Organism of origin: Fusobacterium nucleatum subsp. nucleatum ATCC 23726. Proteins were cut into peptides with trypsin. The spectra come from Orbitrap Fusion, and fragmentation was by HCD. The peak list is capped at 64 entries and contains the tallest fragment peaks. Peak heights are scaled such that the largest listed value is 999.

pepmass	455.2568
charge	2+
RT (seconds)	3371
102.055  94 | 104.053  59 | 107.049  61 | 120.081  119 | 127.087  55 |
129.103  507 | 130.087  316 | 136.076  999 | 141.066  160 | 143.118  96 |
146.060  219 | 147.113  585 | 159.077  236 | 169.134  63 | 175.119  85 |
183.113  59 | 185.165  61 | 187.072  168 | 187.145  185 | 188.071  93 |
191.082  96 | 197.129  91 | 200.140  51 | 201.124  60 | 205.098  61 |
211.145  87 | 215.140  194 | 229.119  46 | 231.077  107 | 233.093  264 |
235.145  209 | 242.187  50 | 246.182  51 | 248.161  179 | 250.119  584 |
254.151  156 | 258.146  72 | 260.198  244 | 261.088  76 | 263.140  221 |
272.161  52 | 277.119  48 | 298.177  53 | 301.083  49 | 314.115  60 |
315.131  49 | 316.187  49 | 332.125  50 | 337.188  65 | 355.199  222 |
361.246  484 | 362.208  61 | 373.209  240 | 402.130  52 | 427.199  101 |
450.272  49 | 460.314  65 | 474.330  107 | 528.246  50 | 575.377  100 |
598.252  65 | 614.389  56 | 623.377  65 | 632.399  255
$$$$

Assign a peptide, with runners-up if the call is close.
NYGTITLK, confident, 99%

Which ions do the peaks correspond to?
- y1, 147.113
- y2, 260.198
- y3, 361.246
- y4, 474.330
- y5, 575.377
- y6, 632.399
- y1-H2O, 129.103
- y1-NH3, 130.087
- y2-H2O, 242.187
- y6-H2O, 614.389
- b2-NH3, 261.088
- a2, 250.119
- int(GTI-H2O), 254.151
- int(GTI), 272.161
- int(TIT-H2O), 298.177
- int(TIT), 316.187
- int(GTIT), 373.209
- Y immonium, 136.076

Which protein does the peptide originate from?
Autotransporter beta-domain protein (HMPREF0397_1159, D5RD74), residues 1750 to 1757.